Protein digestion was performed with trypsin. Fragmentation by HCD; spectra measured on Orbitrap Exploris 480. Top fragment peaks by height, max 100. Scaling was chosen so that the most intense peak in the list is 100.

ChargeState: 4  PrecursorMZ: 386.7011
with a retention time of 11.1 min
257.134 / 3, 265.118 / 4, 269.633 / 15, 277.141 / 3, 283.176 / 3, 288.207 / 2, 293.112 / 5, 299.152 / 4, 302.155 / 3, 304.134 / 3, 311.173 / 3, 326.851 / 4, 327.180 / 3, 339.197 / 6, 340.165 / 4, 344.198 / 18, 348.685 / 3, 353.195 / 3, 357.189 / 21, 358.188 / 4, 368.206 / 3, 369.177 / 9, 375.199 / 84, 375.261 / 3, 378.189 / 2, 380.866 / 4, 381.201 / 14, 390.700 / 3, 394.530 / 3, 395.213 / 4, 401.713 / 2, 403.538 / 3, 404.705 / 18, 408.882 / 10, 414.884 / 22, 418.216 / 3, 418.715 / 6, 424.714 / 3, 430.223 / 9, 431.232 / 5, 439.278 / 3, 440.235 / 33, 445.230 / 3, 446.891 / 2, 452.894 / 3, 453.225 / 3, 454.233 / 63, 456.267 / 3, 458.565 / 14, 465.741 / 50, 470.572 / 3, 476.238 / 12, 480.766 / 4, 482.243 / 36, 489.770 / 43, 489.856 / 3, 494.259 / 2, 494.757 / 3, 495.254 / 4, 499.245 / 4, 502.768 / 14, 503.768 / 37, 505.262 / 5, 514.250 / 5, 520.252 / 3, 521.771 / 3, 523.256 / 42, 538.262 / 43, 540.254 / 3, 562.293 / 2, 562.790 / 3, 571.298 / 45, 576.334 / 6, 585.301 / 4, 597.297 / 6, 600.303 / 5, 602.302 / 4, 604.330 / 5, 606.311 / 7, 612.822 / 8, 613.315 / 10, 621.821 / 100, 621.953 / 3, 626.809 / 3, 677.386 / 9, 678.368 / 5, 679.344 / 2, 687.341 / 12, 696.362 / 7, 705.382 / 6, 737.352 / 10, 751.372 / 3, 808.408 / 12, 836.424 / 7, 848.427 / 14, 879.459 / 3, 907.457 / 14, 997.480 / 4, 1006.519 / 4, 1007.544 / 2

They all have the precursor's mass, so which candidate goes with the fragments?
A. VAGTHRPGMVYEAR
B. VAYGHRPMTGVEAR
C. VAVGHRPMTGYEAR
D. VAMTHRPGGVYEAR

D
Count of matched b and y ions: 11 for A, 5 for B, 9 for C and 22 for D.

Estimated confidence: 99%
Interpreted peaks:
621.821: y_11^2+
375.199: y_3
454.233: b_9^2+
571.298: y_10^2+
538.262: y_4
503.768: b_10^2+
482.243: y_13^3+
414.884: y_11^3+
357.189: y_3-H2O
269.633: y_4^2+
907.457: b_9
381.201: y_10^3+
502.768: y_9^2+
848.427: y_8
458.565: y_12^3+
687.341: y_12^2+
612.822: y_11-H2O^2+
696.362: b_6
293.112: int(YE)
265.118: int(YE-CO)
395.213: int(THR)
585.301: b_11^2+
495.254: b_10-NH3^2+
1006.519: b_10
368.206: int(RPGG)
445.230: b_9-H2O^2+
520.252: y_4-H2O
562.790: y_10-H2O^2+ 13C
494.757: b_10-H2O^2+
304.134: int(AMT)
424.714: y_8^2+
302.155: b_3
348.685: b_6^2+
311.173: int(PGGV)
879.459: a_9
751.372: y_7
562.293: y_10-H2O^2+
494.259: y_9-NH3^2+